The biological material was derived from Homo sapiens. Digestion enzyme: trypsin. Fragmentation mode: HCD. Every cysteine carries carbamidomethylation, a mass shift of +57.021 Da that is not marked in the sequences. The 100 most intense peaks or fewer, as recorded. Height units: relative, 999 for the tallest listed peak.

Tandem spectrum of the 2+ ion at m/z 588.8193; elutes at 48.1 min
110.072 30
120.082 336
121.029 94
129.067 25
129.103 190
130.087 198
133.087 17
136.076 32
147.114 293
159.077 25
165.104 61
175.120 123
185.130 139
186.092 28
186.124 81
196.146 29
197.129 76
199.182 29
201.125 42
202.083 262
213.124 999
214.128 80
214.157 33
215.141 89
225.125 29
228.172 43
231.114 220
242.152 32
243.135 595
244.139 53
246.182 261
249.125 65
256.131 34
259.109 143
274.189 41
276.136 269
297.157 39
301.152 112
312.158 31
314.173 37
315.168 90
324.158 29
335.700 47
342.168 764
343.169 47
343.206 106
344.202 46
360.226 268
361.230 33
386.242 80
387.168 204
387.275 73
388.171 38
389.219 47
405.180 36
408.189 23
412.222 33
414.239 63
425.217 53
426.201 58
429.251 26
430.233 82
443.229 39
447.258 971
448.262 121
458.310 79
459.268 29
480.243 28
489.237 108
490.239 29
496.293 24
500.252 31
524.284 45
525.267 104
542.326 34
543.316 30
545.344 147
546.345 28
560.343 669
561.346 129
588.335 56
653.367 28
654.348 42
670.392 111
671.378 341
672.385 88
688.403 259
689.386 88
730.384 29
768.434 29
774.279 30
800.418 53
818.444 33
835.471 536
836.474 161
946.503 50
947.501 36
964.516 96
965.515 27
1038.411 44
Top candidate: (ac)-GLEFQISNVK
Match confidence: 99%
Mods: acetylation on the N-terminus
Chemical formula: C53H85N13O17
Cleavages seen: 8 of 9
Protein match: Nuclear valosin-containing protein-like (NVL, O15381)
Residues: 254-263
Taxon: Homo sapiens
Stretches of unproven order: G1-L2
Fragment assignments: imm. F = 120.08 | y1-H2O+ = 129.10 | y1-NH3+ = 130.09 | y1+ = 147.11 | a2+ = 185.13 | int. IS = 201.13 | int. SN = 202.08 | b2+ = 213.12 | b2+ M+1 = 214.13 | int. QI-CO = 214.16 | int. LE-CO = 215.14 | int. LE-H2O = 225.13 | y2-H2O+ = 228.17 | int. QI = 242.15 | int. LE = 243.14 | int. LE M+1 = 244.14 | y2+ = 246.18 | int. FQ = 276.14 | int. ISN-H2O = 297.16 | int. SNV = 301.15 | a3+ = 314.17 | int. ISN = 315.17 | b3-H2O+ = 324.16 | y6-H2O++ = 335.70 | b3+ = 342.17 | b3+ M+1 = 343.17 | y3+ = 360.23 | y3+ M+1 = 361.23 | int. EFQ-H2O = 387.17 | int. EFQ-H2O M+1 = 388.17 | int. FQI = 389.22 | int. EFQ = 405.18 | int. ISNV = 414.24 | y4-H2O+ = 429.25 | y4-NH3+ = 430.23 | int. QISN = 443.23 | y4+ = 447.26 | y4+ M+1 = 448.26 | b4+ = 489.24 | b4+ M+1 = 490.24 | y5-NH3+ = 543.32 | y5+ = 560.34 | y5+ M+1 = 561.35 | y6-H2O+ = 670.39 | y6-NH3+ = 671.38 | y6-NH3+ M+1 = 672.39 | y6+ = 688.40 | b6+ = 730.38 | y7-NH3+ = 818.44 | y7+ = 835.47 | y7+ M+1 = 836.47 | y8-H2O+ = 946.50 | y8-H2O+ M+1 = 947.50 | y8+ = 964.52 | y8+ M+1 = 965.52